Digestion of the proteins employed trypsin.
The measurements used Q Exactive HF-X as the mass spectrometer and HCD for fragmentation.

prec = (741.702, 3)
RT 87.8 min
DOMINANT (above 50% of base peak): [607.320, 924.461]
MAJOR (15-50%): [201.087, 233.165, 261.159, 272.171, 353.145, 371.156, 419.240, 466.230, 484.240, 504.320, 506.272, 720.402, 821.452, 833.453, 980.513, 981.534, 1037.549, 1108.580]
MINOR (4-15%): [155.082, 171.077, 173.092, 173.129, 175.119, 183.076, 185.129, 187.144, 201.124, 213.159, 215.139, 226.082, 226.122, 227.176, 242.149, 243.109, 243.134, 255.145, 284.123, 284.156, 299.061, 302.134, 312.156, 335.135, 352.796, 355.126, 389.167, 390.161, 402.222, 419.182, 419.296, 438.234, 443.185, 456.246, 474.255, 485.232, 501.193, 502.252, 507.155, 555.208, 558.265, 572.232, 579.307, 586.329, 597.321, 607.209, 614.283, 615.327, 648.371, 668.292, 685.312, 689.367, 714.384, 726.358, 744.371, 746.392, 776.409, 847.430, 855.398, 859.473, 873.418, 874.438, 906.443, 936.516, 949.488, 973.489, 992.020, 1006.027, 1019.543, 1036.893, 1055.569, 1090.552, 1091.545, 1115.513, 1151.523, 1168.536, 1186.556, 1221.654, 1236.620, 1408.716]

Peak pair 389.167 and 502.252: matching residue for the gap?
The match is leucine or isoleucine (L/I): gap 113.085, residue mass 113.084.

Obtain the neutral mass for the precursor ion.
The calculation (m/z − 1.00728) × 3 returns 2222.084 Da.

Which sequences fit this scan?
EATSILEENQALCTITSFPR, probability 99%

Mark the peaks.
607.320: y5+, 924.461: y8+, 1037.549: y9+, 821.452: y7+, 1108.580: y10+, 484.240: b5-H2O+, 506.272: y4+, 720.402: y6+, 272.171: y2+, 371.156: b4-H2O+, 419.240: y3+, 201.087: b2+, 187.144: internal TI-CO, 255.145: y2-NH3+, 175.119: y1+, 284.123: b3-H2O+, 597.321: b6-H2O+, 215.139: internal TI, 243.109: internal NQ, 201.124: internal SI, 502.252: b5+, 173.092: a2+, 1186.556: b11+, 906.443: y8-H2O+, 1115.513: b10+, 183.076: b2-H2O+, 243.134: internal LE, 302.134: b3+, 227.176: internal IL, 1091.545: y10-NH3+, 389.167: b4+, 173.129: internal SI-CO, 501.193: internal EENQ, 474.255: a5+, 185.129: internal AL, 873.418: b8+, 1168.536: b11-H2O+, 402.222: y7-H2O++, 744.371: b7+, 443.185: internal ENQA